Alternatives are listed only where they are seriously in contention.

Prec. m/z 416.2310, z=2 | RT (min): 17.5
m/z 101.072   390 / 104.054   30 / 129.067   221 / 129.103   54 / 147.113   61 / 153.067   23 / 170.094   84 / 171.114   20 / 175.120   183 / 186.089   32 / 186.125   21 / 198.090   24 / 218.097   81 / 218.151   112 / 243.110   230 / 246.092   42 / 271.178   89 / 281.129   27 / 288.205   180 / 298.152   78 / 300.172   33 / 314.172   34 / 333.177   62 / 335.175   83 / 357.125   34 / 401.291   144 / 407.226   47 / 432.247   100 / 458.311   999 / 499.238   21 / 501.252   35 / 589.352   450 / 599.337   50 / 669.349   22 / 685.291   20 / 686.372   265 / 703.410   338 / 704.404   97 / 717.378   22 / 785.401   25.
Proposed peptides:
- GANMGILR	99%
Modified residues: none; Elemental formula: C34H62N12O10S; Calculated monoisotopic mass: 830.4433 Da; Precursor mass error: +5.0 ppm; Bonds covered: 6 of 7; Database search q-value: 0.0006; Neutral mass: 830.447 Da
Annotation:
| m/z | ion |
|---|---|
| 101.072 | a2 |
| 104.054 | imm. M |
| 129.067 | b2 |
| 171.114 | internal-GI |
| 175.120 | y1 |
| 186.089 | internal-AN |
| 218.097 | internal-NM-CO |
| 243.110 | b3 |
| 246.092 | internal-NM |
| 271.178 | y2-NH3 |
| 288.205 | y2 |
| 357.125 | b4-NH3 |
| 401.291 | y3 |
| 407.226 | prec-H2O++ |
| 458.311 | y4 |
| 589.352 | y5 |
| 686.372 | y6-NH3 |

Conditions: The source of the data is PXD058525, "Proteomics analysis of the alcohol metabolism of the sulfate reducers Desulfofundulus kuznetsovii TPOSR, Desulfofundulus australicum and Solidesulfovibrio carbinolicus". Experimental condition: material: cells; genotype: wild type; treatment: electron donor: ethanol; dose: 20 mM; medium: sulfate basal medium with cobalt and vitamin B12; time: mid-exponential phase. The proteins were cleaved with trypsin. Instrument: Orbitrap Exploris 480, HCD.